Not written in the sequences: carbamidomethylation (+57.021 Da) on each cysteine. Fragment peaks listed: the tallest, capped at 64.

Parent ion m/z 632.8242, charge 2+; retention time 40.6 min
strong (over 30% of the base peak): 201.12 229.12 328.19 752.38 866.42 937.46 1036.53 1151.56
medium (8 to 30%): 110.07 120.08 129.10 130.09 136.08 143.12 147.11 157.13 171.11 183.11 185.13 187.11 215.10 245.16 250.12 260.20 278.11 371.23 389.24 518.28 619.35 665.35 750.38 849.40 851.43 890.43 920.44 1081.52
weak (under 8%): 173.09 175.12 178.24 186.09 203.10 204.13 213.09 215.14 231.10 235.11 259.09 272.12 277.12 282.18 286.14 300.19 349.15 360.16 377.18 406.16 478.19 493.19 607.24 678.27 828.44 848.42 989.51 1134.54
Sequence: IDVANSFEELK
ID confidence: 0.99
Not ruled out: none
Matched intensity: 74% | Bond coverage: 10 of 10 | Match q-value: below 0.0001 | Order taken from the database: none
Peak assignments:
* 147.11 = y1
* 260.20 = y2
* 389.24 = y3
* 518.28 = y4
* 665.35 = y5
* 752.38 = y6
* 866.42 = y7
* 937.46 = y8
* 1036.53 = y9
* 1151.56 = y10
* 229.12 = b2
* 328.19 = b3
* 129.10 = y1-H2O
* 130.09 = y1-NH3
* 371.23 = y3-H2O
* 848.42 = y7-H2O
* 849.40 = y7-NH3
* 920.44 = y8-NH3
* 1134.54 = y10-NH3
* 201.12 = a2
* 300.19 = a3
* 143.12 = int(VA-CO)
* 171.11 = int(VA)
* 186.09 = int(AN)
* 187.11 = int(DV-CO)
* 215.10 = int(DV)
* 231.10 = int(EE-CO)
* 235.11 = int(SF)
* 259.09 = int(EE)
* 277.12 = int(FE)
* 286.14 = int(DVA)
* 349.15 = int(NSF)
* 406.16 = int(FEE)
* 478.19 = int(NSFE)
* 493.19 = int(SFEE)
* 120.08 = imm. F
Probably co-isolated: IATETMPDFIK, 2+, precursor 633.32. Ions: b2 185.13, y5 619.35, y6 750.38, y7 851.43, y9 1081.52

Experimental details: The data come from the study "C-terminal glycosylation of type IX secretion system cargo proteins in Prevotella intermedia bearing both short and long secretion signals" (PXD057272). The sample comes from Prevotella intermedia ATCC 25611 = DSM 20706. Experimental condition: strain: ATCC 25611; medium: brain-heart infusion and tryptic soy broth with hemin, vitamin K and cysteine; time: 24 h growth. Digestion of the proteins employed trypsin. Data acquired on Orbitrap Fusion Lumos.